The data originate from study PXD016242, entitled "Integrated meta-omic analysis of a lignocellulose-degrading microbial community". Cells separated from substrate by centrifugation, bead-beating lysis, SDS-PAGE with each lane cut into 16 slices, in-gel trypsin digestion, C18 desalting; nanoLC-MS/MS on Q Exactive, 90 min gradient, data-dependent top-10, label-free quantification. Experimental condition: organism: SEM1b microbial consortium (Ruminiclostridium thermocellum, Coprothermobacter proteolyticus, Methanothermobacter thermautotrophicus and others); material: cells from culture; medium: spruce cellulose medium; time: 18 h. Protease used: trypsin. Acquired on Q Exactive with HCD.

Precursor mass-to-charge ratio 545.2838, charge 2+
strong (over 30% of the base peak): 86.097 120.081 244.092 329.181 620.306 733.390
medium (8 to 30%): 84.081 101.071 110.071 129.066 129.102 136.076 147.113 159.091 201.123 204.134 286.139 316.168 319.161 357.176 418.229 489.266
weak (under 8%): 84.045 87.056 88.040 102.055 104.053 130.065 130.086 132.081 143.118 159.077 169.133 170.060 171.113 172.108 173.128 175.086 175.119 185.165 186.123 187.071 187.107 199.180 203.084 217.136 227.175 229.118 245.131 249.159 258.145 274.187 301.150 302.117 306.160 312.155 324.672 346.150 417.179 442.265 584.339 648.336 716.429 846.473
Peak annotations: 147.113 -> y_1; 204.134 -> y_2; 319.161 -> y_3; 418.229 -> y_4; 489.266 -> y_5; 620.306 -> y_6; 733.390 -> y_7; 846.473 -> y_8; 129.066 -> b_2; 244.092 -> b_3; 357.176 -> b_4; 129.102 -> y_1-H2O; 130.086 -> y_1-NH3; 186.123 -> y_2-H2O; 187.107 -> y_2-NH3; 301.150 -> y_3-H2O; 101.071 -> a_2; 329.181 -> a_4; 143.118 -> int(AV-CO); 171.113 -> int(AV); 199.180 -> int(II-CO); 201.123 -> int(DI-CO); 203.084 -> int(MA); 217.136 -> int(IM-CO); 227.175 -> int(II); 229.118 -> int(DI); 245.131 -> int(IM); 286.139 -> int(GDI); 316.168 -> int(IMA); 417.179 -> int(MAVD); 84.081 -> imm(K-NH3); 86.097 -> imm(L/I); 88.040 -> imm(D); 104.053 -> imm(M)
Assignment: AGDIIMAVDGK
Estimated confidence: secure, 99%
Next best: none close
Calculated monoisotopic mass: 1088.5536 Da | Intensity explained: 76% | Backbone bonds with an ion: 9 of 10 | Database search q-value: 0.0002 | Protein match: Carboxyl-protease (COPRO5265_0964, B5Y942) | Location: 133-143 | Protein's organism: Coprothermobacter proteolyticus | Residues the ladder does not order: A1-G2